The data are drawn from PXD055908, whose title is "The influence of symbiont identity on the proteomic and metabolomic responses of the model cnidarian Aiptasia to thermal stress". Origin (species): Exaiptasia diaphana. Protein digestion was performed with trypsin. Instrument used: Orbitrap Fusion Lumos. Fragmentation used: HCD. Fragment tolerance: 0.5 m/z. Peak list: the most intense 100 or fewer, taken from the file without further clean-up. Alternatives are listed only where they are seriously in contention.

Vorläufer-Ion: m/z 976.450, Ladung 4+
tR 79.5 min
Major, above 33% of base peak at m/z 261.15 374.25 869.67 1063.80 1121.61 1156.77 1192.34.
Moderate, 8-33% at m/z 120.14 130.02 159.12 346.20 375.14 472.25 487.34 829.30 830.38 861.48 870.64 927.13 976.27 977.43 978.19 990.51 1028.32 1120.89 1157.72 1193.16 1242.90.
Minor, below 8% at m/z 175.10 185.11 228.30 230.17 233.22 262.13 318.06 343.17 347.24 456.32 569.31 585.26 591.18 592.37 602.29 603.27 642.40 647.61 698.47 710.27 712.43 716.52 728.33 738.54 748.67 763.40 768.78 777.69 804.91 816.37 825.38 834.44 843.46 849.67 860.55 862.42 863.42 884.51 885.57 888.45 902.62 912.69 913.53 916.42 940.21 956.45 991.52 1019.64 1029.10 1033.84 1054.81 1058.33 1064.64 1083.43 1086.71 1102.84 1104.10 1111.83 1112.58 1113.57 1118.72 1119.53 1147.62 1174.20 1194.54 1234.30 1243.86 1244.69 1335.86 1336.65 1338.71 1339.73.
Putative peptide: [Acetyl]-AFILDNLSSDDWTAADATTDPSSQGYKEYLIC[Carbamidomethyl]HR (confidence 0.99)
Mods: acetylation on the N-terminus and carbamidomethylation on C32
Formula: C170H252N44O60S
Monoisotopic mass: 3901.7741 Da
Bond coverage: 19 of 33
Order taken from the database: A1-F2, L7-W12, P21-Q24, G25-K27, Y29-L30, C32-H33
What each peak is: 869.67 [y14²⁺], 374.25 [b3], 1156.77 [y20²⁺], 1192.34 [y21²⁺], 261.15 [b2], 1063.80 [y18²⁺], 120.14 [F immonium], 1028.32 [y17²⁺], 1242.90 [y22²⁺], 1120.89 [y19²⁺], 487.34 [b4], 927.13 [y15²⁺], 346.20 [a3], 861.48 [y6], 375.14 [b3+i], 472.25 [y3], 990.51 [y7], 159.12 [W immonium], 843.46 [y6-H2O], 862.42 [y6+i], 233.22 [a2], 585.26 [y4], 1338.71 [y10], 602.29 [b5], 716.52 [b6], 175.10 [y1], 991.52 [y7+i]